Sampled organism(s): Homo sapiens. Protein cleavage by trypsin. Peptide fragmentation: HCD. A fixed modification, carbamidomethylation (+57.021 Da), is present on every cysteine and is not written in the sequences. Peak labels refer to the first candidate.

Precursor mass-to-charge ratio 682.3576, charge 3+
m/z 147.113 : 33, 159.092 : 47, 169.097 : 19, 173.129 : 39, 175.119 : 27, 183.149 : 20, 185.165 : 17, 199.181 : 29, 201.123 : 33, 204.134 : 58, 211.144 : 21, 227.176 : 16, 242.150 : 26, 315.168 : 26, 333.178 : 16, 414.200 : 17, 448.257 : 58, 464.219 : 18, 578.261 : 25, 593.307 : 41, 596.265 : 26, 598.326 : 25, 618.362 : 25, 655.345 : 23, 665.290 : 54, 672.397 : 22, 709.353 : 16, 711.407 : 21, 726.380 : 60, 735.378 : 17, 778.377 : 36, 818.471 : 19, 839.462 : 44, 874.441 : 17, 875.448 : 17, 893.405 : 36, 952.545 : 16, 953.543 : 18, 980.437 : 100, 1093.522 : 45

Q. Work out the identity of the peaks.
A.
- 147.113: y1 +K
- 204.134: y2 +G
- 333.178: y3 +E
- 464.219: y4 +M
- 578.261: y5 +N
- 665.290: y6 +S
- 778.377: y7 +L
- 893.405: y8 +D
- 980.437: y9 +S
- 1093.522: y10 +I
- 242.150: b2 +LQ
- 414.200: b4 +N(+0.98)G
- 655.345: b6 +LQ
- 726.380: b7 +A
- 839.462: b8 +L
- 952.545: b9 +L
- 315.168: y3-H2O
- 709.353: b7-NH3
- 173.129: internal IS-CO
- 199.181: internal LL-CO
- 201.123: internal IS
- 227.176: internal LL
- 953.543: b9 M+1

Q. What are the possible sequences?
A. {"LQN(+0.98)GLQALLISDLSNMEGK": 0.98}

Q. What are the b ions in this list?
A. b2, b4, b6, b7, b8 and b9.